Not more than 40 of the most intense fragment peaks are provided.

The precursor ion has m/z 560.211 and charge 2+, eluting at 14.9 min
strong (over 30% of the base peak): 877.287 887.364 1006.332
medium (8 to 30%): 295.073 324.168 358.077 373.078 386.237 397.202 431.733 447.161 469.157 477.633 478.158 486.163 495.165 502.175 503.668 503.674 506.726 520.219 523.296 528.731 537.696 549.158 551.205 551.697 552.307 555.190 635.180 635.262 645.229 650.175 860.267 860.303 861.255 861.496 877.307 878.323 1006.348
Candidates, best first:
  LEY[Phospho]NYNSH [0.98]
Mods: phosphorylation on Y3
Formula: C46H63N12O19P
Share of listed intensity explained: 32%
Termini: one end was not made by the enzyme
Peak assignments:
y6: 877.287
y7: 1006.332
b6: 877.307
y4: 520.219
b3: 486.163
y6-NH3: 860.267
precursor-NH3 2+: 551.697
precursor-H2O 2+: 551.205
y7 2+: 503.668

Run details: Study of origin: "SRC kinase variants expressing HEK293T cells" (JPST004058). Organism of origin: Homo sapiens. Conditions of this sample: strain: HEK293T; material: cell lysate; extract: TiO2 phosphopeptide enrichment. The digesting enzyme was trypsin.